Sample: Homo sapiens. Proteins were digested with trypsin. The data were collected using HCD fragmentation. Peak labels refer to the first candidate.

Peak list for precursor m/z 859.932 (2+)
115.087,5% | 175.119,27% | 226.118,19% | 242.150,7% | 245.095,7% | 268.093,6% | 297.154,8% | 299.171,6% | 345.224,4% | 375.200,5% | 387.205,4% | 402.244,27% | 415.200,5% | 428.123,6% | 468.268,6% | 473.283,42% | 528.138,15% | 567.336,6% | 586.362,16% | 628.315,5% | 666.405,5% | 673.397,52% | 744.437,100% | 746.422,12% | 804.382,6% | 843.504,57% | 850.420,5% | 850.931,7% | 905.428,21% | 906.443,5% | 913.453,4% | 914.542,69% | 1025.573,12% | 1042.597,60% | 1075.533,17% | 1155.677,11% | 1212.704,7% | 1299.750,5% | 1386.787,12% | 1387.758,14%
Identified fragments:
y8: 744.437
y10: 914.542
y11: 1042.597
y9: 843.504
y7: 673.397
y5: 473.283
y1: 175.119
y4: 402.244
y6: 586.362
y11-NH3: 1025.573
y12: 1155.677
y13: 1212.704
parent-NH3^2: 850.931
internal-LQ: 242.150
internal-GLQ: 299.171
y14: 1299.750
parent-H2O^2: 850.420
y3: 345.224
Rank 1: (+43.01)-QC(+57.02)SSGLQAVASIAGGIR via the M+1 peak [moderate] / (+43.01)-Q(+0.98)C(+57.02)SSGLQAVASIAGGIR [very weak]
A deamidated peptide is hard to tell from a heavier isotope of the unmodified one.
Protein: 3-ketoacyl-CoA thiolase, peroxisomal (ACAA1, P09110); Species: Homo sapiens